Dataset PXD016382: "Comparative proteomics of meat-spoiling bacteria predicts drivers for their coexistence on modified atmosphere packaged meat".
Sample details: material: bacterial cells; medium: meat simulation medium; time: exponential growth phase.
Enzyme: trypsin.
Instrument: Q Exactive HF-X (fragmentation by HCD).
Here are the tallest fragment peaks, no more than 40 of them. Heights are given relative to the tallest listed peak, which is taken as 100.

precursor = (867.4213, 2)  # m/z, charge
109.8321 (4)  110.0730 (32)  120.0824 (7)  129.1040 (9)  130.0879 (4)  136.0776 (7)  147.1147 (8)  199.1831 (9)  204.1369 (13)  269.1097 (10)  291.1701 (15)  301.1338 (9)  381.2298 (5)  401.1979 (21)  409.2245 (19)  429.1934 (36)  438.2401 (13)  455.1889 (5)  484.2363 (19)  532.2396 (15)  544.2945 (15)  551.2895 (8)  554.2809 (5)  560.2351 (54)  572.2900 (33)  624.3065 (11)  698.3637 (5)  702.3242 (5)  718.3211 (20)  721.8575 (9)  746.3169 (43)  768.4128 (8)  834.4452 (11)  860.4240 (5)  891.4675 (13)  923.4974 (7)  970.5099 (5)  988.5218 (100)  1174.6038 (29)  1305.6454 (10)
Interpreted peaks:
mz,ion
147.1147,y1
204.1369,y2
291.1701,y3
438.2401,y4
624.3065,y6
834.4452,y8
891.4675,y9
988.5218,y10
1174.6038,y11
1305.6454,y12
721.8575,y13^2
429.1934,b4
560.2351,b5
746.3169,b6
129.1040,y1-H2O
130.0879,y1-NH3
970.5099,y10-H2O
401.1979,a4
532.2396,a5
718.3211,a6
269.1097,HM internal
301.1338,YH internal
455.1889,HMW internal
551.2895,PGPLGE internal
110.0730,imm. H
120.0824,imm. F
136.0776,imm. Y
Hits:
1) AGYHMWPGPLGEFSGK, probability 99%
Modified residues: none; Calculated mass: 1732.8032 Da; Error: +14.3 ppm; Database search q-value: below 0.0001; Observed mass: 1732.828 Da; Residues the ladder does not order: A1-Y3, P9-L10, G11-E12